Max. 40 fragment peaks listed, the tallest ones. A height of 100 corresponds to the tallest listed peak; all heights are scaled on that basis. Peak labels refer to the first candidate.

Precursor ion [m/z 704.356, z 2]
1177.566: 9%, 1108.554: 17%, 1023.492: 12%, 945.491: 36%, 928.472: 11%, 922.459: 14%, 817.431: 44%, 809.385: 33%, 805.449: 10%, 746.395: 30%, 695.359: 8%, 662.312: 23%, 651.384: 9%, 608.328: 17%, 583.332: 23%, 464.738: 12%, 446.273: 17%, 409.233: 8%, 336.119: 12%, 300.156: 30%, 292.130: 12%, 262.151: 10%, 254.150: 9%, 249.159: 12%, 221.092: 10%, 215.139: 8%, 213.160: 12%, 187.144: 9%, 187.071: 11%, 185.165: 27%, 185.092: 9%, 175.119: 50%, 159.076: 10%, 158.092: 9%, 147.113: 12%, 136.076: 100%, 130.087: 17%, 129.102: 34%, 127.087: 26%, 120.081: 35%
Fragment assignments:
136.076 Imm-Y
175.119 y1+
817.431 y7+
945.491 y8+
746.395 y6+
300.156 b3+
662.312 b6+
583.332 y5+
1108.554 y9+
446.273 y4+
292.130 internal-YQ
464.738 y8-NH3++
187.071 b2+
928.472 y8-NH3+
159.076 a2+
262.151 y2+
158.092 y1-NH3+
Best match: ADLYQAYHAISR
Certainty: firm, 99%
Calculated monoisotopic mass: 1406.6943 Da
Explained intensity: 56%
Cleavages seen: 9 of 11
Measured neutral mass: 1406.697 Da
Stretches of unproven order: A1-D2, A9-I10

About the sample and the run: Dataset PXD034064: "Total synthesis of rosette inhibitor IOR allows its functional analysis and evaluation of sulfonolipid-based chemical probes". Cleaved with trypsin.